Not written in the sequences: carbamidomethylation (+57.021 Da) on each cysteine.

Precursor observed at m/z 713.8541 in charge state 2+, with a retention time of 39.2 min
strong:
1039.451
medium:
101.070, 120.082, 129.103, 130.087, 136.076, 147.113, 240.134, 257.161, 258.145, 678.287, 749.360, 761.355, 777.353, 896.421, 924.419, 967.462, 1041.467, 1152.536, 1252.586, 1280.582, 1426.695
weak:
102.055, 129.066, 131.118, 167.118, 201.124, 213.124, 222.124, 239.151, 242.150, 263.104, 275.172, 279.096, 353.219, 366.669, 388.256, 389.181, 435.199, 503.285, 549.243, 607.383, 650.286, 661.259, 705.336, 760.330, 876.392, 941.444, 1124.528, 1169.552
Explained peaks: 147.113 (y(1) +K); 275.172 (y(2) +Q); 388.256 (y(3) +L); 503.285 (y(4) +D); 279.096 (b(2) +YD); 435.199 (b(3) +R); 549.243 (b(4) +N); 678.287 (b(5) +E); 777.353 (b(6) +V); 389.181 (b(6)++); 924.419 (b(7) +F); 1039.451 (b(8) +D); 1152.536 (b(9) +L); 129.103 (y(1)-H2O); 130.087 (y(1)-NH3); 257.161 (y(2)-H2O); 258.145 (y(2)-NH3); 661.259 (b(5)-NH3); 760.330 (b(6)-NH3); 650.286 (a(5)); 749.360 (a(6)); 705.336 (precursor-NH3++); 1426.695 (precursor); 242.150 (int(LQ)); 263.104 (int(FD)); 101.070 (Imm-Q); 102.055 (Imm-E); 120.082 (Imm-F); 136.076 (Imm-Y)
Ranked matches:
* YDRNEVFDLQK [99%]
Modified residues: none | Molecular formula: C63H95N17O21 | Calculated monoisotopic mass: 1425.6888 Da | Mass error: +3.4 ppm | Share of listed intensity explained: 80% | Cleavages seen: 9 of 10 | From protein: Large ribosomal subunit protein uL1 (rplA, A0A0B7GTZ5) | Position in protein: 14-24 | Observed mass: 1425.694 Da | Order not shown by the fragments: Y1-D2

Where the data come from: Sample conditions: material: cell pellet. The peptides come from proteins digested with trypsin. The instrument in this experiment was Q Exactive.